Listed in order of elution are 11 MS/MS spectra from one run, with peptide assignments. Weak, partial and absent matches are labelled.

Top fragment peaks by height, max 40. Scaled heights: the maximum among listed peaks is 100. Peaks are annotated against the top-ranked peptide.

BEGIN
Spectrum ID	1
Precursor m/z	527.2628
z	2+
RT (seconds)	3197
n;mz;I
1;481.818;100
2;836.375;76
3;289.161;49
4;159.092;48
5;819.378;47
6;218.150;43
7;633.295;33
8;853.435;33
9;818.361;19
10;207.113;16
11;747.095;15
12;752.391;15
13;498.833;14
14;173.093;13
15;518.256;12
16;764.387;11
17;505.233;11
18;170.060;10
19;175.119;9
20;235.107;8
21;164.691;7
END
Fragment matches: b9 = 836.375; y2 = 218.150; y9 = 853.435; b9-18 = 818.361; y8 = 752.391; a2 = 173.093; p-18^2 = 518.256
Potential peptides:
  EATGLGLGDAK and a sodium ion in place of a proton (+21.982 Da), position not fixed by the fragments: 0.40

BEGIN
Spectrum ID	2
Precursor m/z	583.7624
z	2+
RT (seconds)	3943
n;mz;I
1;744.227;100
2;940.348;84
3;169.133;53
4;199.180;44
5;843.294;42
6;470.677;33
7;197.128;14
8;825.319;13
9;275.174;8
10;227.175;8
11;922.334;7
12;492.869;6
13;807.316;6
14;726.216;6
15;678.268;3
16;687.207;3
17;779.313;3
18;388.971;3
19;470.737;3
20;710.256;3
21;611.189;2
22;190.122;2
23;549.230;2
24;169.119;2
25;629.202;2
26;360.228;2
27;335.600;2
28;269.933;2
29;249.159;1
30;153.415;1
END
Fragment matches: y7 = 744.227; y9 = 940.348; internal-PV-28 = 169.133; a2 = 199.180; y8 = 843.294; internal-PV = 197.128; b2 = 227.175; y9-18 = 922.334; y7-18 = 726.216; y6 = 687.207; internal-PVGGSE(+21.98) = 549.230
Potential peptides:
  LIPVGGSEEED and a sodium ion in place of a proton (+21.982 Da), position not fixed by the fragments: 0.40

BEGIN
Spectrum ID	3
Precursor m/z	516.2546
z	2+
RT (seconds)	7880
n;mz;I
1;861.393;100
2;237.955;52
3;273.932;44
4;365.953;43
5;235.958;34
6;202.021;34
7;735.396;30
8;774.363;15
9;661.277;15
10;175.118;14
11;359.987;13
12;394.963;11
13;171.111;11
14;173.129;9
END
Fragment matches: y7 = 861.393; y6 = 774.363; y5 = 661.277; b2 = 171.111
Potential peptides:
  GISLEQIYS with a sodium ion in place of a proton (+21.982 Da); the site is not settled: 0.40

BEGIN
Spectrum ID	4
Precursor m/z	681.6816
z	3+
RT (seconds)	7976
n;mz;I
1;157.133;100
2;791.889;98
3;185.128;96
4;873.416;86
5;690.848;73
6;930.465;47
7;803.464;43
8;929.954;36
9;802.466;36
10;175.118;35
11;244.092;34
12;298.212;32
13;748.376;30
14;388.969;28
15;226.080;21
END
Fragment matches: a2 = 157.133; y14^2 = 791.889; b2 = 185.128; y15^2 = 873.416; y12^2 = 690.848; y16^2 = 929.954; y1 = 175.118; b3 = 298.212; y13^2 = 748.376
Potential peptides:
  ALLYSDITR(+14.02)PGGNMYTTR: 0.30

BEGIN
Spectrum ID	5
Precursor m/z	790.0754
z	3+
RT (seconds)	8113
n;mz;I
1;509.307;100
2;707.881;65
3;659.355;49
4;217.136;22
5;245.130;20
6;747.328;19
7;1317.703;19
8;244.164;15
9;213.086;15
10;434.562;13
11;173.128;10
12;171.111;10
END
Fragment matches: y5 = 509.307; y14^2 = 707.881; y13^2 = 659.355; a2 = 217.136; b2 = 245.130; y13 = 1317.703; y2 = 244.164; internal-DP = 213.086
Potential peptides:
  MLIADPDPTPPPEGVSLEPPAPK: 0.60

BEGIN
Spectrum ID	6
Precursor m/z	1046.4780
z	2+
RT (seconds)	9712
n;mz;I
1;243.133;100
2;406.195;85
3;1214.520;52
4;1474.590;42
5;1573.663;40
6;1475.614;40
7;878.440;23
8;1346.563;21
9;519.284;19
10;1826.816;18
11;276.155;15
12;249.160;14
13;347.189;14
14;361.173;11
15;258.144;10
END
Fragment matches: b2 = 243.133; b3 = 406.195; b11 = 1214.520; y13 = 1474.590; y14 = 1573.663; y7 = 878.440; b4 = 519.284; y2 = 276.155; y3 = 347.189; y2-18 = 258.144
Potential peptides:
  IEYIVEDGASDWPTFAEK + a sodium ion in place of a proton (+21.982 Da) (site open): 0.40

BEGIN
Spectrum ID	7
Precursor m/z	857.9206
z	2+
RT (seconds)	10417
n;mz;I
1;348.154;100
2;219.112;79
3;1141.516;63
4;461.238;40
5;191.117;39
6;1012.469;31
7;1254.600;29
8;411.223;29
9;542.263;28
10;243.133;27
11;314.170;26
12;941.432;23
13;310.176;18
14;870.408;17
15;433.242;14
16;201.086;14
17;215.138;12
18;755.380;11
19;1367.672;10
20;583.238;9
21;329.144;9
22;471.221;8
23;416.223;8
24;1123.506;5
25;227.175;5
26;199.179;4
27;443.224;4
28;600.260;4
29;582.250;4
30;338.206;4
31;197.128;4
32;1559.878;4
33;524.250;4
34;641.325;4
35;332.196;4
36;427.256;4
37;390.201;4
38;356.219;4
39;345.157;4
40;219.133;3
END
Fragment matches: b3 = 348.154; b2 = 219.112; y10 = 1141.516; b4 = 461.238; a2 = 191.117; y9 = 1012.469; y11 = 1254.600; y3 = 411.223; y4 = 542.263; internal-EL = 243.133; internal-AEL = 314.170; y8 = 941.432; y2 = 310.176; y7 = 870.408; a4 = 433.242; internal-AE = 201.086; internal-EL-28 = 215.138; y6 = 755.380; y12 = 1367.672; internal-DNV = 329.144; y8^2 = 471.221; y10-18 = 1123.506; internal-LI = 227.175; internal-LI-28 = 199.179; b4-18 = 443.224; internal-ELI-18 = 338.206; y4-18 = 524.250; y5 = 641.325; internal-AELI = 427.256; internal-ELI = 356.219; internal-NVM = 345.157
Potential peptides:
  FAELIQ(+0.98)AADNVMTYK: 0.99

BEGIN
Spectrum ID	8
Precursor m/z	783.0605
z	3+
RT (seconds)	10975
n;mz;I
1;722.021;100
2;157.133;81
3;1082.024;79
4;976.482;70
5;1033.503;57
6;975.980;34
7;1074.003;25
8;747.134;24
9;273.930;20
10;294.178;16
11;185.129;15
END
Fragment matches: a2 = 157.133; y19^2 = 1082.024; y17^2 isotope = 976.482; y18^2 = 1033.503; y17^2 = 975.980; b2 = 185.129
Potential peptides:
  AIPDPQSSGSMLLFRADRHAR plus a sodium ion in place of a proton (+21.982 Da), site not determined: 0.40

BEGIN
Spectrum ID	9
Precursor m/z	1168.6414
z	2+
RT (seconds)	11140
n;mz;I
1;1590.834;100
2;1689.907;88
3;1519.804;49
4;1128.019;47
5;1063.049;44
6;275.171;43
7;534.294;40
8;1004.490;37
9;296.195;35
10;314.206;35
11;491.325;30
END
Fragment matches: y16 = 1590.834; y17 = 1689.907; y15 = 1519.804; y3 = 275.171; b5 = 534.294; b3-18 = 296.195; b3 = 314.206
Potential peptides:
  LVTYGIVAGDVTPIEEIGVIGAK with a sodium ion in place of a proton (+21.982 Da) (unlocalised): 0.40

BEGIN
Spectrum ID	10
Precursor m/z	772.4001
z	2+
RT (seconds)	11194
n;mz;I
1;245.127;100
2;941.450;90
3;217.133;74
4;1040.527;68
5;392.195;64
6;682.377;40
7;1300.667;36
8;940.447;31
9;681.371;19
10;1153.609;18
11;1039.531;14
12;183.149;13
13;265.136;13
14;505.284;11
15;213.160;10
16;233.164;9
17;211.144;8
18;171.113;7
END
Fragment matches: b2 = 245.127; a2 = 217.133; b3 = 392.195; y8 = 940.447; y5 = 681.371; y9 = 1039.531; b4 = 505.284; internal-LV = 213.160
Potential peptides:
  PFFLVGSDYVFPR: 0.90

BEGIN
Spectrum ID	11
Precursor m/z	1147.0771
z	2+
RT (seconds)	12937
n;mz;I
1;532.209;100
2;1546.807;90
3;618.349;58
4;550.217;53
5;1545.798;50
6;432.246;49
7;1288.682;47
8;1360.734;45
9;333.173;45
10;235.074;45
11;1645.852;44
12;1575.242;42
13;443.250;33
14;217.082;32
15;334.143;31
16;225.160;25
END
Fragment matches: y6 = 618.349; y4 = 432.246; y3 = 333.173; internal-TIID = 443.250; b2 = 217.082
Potential peptides:
  TDVSMVVDAAIETIIDSVVEGK with an M+2 precursor: 0.55

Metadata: The protease here was trypsin. For these measurements the instrument was Q Exactive.